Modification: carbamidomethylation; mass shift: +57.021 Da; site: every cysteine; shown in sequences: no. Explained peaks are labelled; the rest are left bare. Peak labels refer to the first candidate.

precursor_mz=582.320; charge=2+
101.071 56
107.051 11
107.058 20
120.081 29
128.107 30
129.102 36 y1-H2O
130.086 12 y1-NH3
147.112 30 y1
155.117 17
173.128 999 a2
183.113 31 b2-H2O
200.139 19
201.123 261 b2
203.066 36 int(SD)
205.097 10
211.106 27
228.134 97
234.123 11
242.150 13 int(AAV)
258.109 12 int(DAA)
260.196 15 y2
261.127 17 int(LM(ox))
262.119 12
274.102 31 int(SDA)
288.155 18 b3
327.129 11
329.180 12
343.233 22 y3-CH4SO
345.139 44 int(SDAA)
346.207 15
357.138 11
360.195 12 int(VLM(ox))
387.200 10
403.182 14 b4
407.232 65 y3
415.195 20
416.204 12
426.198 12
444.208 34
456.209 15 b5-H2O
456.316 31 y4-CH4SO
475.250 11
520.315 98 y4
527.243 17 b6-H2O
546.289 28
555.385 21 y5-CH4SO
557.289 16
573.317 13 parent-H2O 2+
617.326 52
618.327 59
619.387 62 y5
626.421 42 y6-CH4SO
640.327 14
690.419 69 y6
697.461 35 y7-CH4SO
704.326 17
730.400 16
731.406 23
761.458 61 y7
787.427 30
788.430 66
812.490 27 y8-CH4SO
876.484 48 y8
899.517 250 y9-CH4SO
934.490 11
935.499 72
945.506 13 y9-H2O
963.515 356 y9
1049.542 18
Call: TVSDAAVLM(ox)LK
Certainty: 0.99
PTMs: oxidation on M9
Chemical formula: C50H90N12O17S
Bonds covered: 9 of 10
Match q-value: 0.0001
Observed mass: 1162.625 Da

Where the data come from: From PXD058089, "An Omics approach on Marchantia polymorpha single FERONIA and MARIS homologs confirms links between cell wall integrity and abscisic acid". organism=Marchantia polymorpha. Conditions of this sample: run type: fraction series; material: thallus with rhizoids; pooled conditions: Tak-1, Tak-2, Mpfer-1, Mpmri-1; extract: strong cation exchange fractionation; fraction: SCX fraction 5. Proteolysis was carried out with trypsin. Instrument: Q Exactive Plus, HCD.